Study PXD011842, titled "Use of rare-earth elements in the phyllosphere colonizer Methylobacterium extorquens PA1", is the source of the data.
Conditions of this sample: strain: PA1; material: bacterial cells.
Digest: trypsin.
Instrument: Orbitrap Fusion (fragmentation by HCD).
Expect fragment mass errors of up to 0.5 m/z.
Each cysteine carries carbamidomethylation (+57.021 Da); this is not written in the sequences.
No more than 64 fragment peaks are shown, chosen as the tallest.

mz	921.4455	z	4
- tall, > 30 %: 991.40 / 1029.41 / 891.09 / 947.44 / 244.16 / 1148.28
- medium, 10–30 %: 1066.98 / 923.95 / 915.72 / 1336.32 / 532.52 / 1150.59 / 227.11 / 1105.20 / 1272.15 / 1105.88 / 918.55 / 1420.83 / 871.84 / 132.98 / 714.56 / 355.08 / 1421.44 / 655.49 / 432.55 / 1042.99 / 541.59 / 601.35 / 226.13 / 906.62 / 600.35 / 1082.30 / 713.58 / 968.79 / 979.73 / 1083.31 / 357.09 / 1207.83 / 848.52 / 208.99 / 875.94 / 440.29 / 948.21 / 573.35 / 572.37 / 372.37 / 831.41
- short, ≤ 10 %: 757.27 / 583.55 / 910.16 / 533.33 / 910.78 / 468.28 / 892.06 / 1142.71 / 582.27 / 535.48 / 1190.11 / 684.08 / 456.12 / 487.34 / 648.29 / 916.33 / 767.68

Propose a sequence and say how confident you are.
#1 DQQDLIMAVGAELESFGQEGAKADDTRVEEVFGK (0.99)

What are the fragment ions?
226.13 -> b2-18 or y4(2+), 227.11 -> b2-17, 244.16 -> b2, 355.08 -> b3-17 or y6(2+), 487.34 -> b4, 582.27 -> b5-18, 600.35 -> b5, 875.94 -> y16(2+), 947.44 -> y27(3+), 968.79 -> y18(2+), 1142.71 -> b11, 1190.11 -> y33(3+)